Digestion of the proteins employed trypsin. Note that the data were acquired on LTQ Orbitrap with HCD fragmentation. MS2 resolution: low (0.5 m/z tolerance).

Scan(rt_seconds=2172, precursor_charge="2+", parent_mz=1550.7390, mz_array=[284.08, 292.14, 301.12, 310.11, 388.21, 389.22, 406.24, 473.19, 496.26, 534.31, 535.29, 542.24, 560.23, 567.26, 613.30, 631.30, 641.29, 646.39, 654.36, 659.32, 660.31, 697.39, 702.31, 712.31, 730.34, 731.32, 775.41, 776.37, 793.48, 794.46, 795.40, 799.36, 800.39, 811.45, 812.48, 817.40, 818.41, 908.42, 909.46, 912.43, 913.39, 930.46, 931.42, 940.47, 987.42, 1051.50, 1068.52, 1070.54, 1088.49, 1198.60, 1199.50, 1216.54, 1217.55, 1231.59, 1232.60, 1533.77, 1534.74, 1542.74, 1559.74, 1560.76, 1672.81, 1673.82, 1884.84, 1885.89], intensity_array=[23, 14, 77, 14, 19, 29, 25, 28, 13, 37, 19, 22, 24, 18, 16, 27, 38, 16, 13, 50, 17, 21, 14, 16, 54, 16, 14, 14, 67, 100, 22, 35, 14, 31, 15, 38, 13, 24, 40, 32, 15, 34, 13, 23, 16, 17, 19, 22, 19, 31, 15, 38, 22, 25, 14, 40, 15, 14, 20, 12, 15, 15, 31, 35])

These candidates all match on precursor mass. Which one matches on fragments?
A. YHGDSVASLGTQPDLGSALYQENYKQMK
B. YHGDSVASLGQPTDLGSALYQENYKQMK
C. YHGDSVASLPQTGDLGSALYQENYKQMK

Candidate A, YHGDSVASLGTQPDLGSALYQENYKQMK. b and y ion matches: 20 for A, 17 for B and 16 for C.

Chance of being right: 99%
Peaks accounted for: {"301.12": "b2", "793.48": "y6-H2O", "730.34": "b7", "659.32": "b6", "817.40": "b8", "641.29": "b6-H2O", "1216.54": "b12", "534.31": "y4", "1885.89": "y16 isotope", "799.36": "b8-H2O", "930.46": "b9", "912.43": "b9-H2O", "1198.60": "b12-H2O", "1884.84": "y16", "811.45": "y6", "389.22": "y3-NH3", "473.19": "b4", "631.30": "a6", "406.24": "y3", "1231.59": "y9", "560.23": "b5", "940.47": "y7", "284.08": "b2-NH3", "542.24": "b5-H2O", "1217.55": "b12 isotope", "1070.54": "b11-H2O", "697.39": "y5", "1559.74": "y13", "1088.49": "b11", "1068.52": "y8", "388.21": "y3-H2O", "660.31": "b6 isotope", "1051.50": "y8-NH3", "987.42": "b10", "712.31": "b7-H2O", "731.32": "b7 isotope", "1673.82": "y14 isotope", "1672.81": "y14", "812.48": "y6 isotope", "913.39": "b9-H2O isotope", "702.31": "a7", "800.39": "b8-H2O isotope", "1232.60": "y9 isotope", "931.42": "b9 isotope", "818.41": "b8 isotope", "1560.76": "y13 isotope"}